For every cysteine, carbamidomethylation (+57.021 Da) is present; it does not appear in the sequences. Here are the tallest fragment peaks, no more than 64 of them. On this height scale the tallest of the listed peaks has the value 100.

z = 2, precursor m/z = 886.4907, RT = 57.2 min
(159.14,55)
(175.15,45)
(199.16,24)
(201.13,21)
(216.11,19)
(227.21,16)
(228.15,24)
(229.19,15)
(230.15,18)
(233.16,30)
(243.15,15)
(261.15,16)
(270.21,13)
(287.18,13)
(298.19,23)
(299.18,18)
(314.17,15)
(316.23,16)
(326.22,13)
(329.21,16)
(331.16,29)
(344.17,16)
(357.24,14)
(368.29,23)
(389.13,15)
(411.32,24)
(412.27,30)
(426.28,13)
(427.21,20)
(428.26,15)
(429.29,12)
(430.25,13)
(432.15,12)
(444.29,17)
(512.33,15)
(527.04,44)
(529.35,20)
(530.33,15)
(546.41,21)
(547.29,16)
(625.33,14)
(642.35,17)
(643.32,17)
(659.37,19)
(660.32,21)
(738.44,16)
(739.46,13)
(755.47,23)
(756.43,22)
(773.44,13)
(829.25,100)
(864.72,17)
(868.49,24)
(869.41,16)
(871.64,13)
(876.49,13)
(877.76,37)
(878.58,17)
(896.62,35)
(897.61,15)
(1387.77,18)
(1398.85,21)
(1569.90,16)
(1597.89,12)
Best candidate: DLQSFERPLLTSPIR
Reliability: 0.99
Modifications: none
Chemical formula: C79H130N22O24
Calculated mass: 1770.9628 Da
Intensity explained: 36%
Backbone bonds with an ion: 7 of 14
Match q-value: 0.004
From protein: oxoglutarate dehydrogenase (succinyl-transferring) (Tb11.01.1740, Q383T1)
Measured neutral mass: 1770.967 Da
Residues the ladder does not order: L2-Q3, F5-E6, P8-S12, P13-I14
Assignments:
(159.14,55) ?
(175.15,45) y1
(199.16,24) ?
(201.13,21) a2
(216.11,19) ?
(227.21,16) ?
(228.15,24) ?
(229.19,15) ?
(230.15,18) ?
(233.16,30) ?
(243.15,15) ?
(261.15,16) ?
(270.21,13) y2-18
(287.18,13) ?
(298.19,23) ?
(299.18,18) ?
(314.17,15) ?
(316.23,16) ?
(326.22,13) ?
(329.21,16) a3
(331.16,29) ?
(344.17,16) ?
(357.24,14) b3
(368.29,23) y3-17
(389.13,15) ?
(411.32,24) ?
(412.27,30) ?
(426.28,13) b4-18
(427.21,20) b4-17
(428.26,15) ?
(429.29,12) ?
(430.25,13) ?
(432.15,12) ?
(444.29,17) b4
(512.33,15) ?
(527.04,44) y9(2+)
(529.35,20) ?
(530.33,15) ?
(546.41,21) ?
(547.29,16) ?
(625.33,14) ?
(642.35,17) ?
(643.32,17) ?
(659.37,19) ?
(660.32,21) ?
(738.44,16) ?
(739.46,13) ?
(755.47,23) ?
(756.43,22) ?
(773.44,13) ?
(829.25,100) y14(2+)
(864.72,17) ?
(868.49,24) ?
(869.41,16) ?
(871.64,13) ?
(876.49,13) b7
(877.76,37) prec-18(2+)
(878.58,17) ?
(896.62,35) y8
(897.61,15) y8+i
(1387.77,18) b12
(1398.85,21) y12-17
(1569.90,16) ?
(1597.89,12) b14

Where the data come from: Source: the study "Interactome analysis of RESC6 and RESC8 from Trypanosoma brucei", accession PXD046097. The sample was taken from Trypanosoma brucei. Experimental condition: strain: procyclic form 29-13; material: mitochondrial extract; extract: streptavidin pulldown of biotinylated proteins; genotype: RESC8-TurboID, RESC14 RNAi. Cleavage enzyme: trypsin. Acquisition: HCD on Orbitrap Fusion Lumos. Fragment m/z values are accurate only to about 0.5.